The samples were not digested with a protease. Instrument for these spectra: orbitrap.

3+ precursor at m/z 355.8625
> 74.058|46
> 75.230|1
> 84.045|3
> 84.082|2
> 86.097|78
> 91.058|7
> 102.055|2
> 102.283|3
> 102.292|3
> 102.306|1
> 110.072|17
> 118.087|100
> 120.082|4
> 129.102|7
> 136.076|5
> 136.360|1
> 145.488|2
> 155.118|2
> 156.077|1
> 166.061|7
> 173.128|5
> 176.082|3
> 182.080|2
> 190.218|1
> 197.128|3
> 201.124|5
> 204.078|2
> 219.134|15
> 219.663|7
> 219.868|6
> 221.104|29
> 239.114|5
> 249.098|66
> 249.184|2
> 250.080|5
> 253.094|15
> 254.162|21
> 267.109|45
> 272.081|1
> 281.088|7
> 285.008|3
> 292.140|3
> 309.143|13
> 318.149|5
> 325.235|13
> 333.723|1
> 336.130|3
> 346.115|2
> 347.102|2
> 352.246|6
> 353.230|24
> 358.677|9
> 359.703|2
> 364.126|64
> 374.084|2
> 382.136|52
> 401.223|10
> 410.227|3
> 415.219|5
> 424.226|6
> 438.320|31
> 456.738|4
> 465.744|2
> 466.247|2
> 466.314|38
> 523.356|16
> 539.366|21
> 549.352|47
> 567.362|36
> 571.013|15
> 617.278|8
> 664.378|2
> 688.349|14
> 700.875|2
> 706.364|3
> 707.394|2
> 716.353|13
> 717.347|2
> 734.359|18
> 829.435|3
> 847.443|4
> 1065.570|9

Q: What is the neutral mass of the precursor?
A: Subtract 1.00728 from the m/z and multiply the result by 3: 1064.566 Da.

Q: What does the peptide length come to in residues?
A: 9 residues.

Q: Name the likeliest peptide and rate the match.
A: EHDPRVITV
Probability correct: 0.99
Close rivals: none found

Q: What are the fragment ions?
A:
m/z 84.045: Imm-E-H2O
m/z 86.097: Imm-L/I
m/z 102.055: a1+
m/z 110.072: Imm-H
m/z 118.087: y1+
m/z 201.124: y2-H2O+
m/z 219.134: y2+
m/z 239.114: a2+
m/z 249.098: b2-H2O+
m/z 253.094: int. HD
m/z 254.162: int. PR
m/z 267.109: b2+
m/z 309.143: b5-H2O++
m/z 318.149: b5++
m/z 333.723: y6-H2O++
m/z 353.230: int. PRV
m/z 358.677: b6-H2O++
m/z 364.126: b3-H2O+
m/z 382.136: b3+
m/z 415.219: b7-H2O++
m/z 424.226: b7++
m/z 465.744: b8-H2O++
m/z 466.314: int. PRVI
m/z 567.362: int. PRVIT
m/z 617.278: b5-H2O+
m/z 706.364: a6+
m/z 716.353: b6-H2O+
m/z 734.359: b6+
m/z 829.435: b7-H2O+
m/z 847.443: b7+
m/z 1065.570: p+